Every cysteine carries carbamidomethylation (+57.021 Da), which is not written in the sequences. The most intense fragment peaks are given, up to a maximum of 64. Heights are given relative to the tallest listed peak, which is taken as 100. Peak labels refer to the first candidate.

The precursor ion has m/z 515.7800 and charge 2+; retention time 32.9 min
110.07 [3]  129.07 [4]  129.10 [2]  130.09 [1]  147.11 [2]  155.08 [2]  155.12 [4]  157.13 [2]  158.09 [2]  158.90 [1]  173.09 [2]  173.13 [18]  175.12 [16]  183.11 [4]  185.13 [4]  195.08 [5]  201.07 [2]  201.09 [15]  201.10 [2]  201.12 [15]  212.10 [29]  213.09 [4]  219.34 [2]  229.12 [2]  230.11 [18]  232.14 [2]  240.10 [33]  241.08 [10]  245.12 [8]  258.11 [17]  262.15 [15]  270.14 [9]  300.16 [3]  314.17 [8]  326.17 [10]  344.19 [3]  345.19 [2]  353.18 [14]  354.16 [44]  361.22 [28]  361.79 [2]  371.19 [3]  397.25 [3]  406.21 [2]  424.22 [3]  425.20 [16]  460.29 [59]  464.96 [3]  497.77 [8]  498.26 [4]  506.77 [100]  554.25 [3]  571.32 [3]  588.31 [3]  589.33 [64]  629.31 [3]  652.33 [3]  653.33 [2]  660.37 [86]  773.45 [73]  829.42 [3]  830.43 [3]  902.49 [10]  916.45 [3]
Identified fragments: 157.13 -> int LA-CO, 158.09 -> y(1)-NH3, 173.09 -> int AE-CO, 175.12 -> y(1), 185.13 -> int LA, 201.09 -> int AE, 201.12 -> int EV-CO, 229.12 -> int EV, 230.11 -> a(2), 240.10 -> b(2)-H2O, 241.08 -> b(2)-NH3, 245.12 -> y(2)-NH3, 258.11 -> b(2), 262.15 -> y(2), 300.16 -> int AEV, 314.17 -> int ELA, 344.19 -> y(3)-NH3, 353.18 -> b(3)-H2O, 354.16 -> b(3)-NH3, 361.22 -> y(3), 371.19 -> b(3), 424.22 -> b(4)-H2O, 425.20 -> b(4)-NH3, 460.29 -> y(4), 506.77 -> precursor-H2O^2, 571.32 -> y(5)-H2O, 589.33 -> y(5), 652.33 -> b(6)-H2O, 660.37 -> y(6), 773.45 -> y(7), 902.49 -> y(8)
Plausible peptides:
#1 QELAEVVSR, 99%
Elemental formula: C43H75N13O16
Calculated mass: 1029.5455 Da
Intensity explained: 82%
Cleavages seen: 8 of 8
Source protein: Arginase-2, mitochondrial (ARG2, P78540)
Position in protein: 97-105
Protein's organism: Homo sapiens
Neutral mass: 1029.545 Da
Order taken from the database: none

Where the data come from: The sample analysed here came from Homo sapiens. Fragmentation by HCD.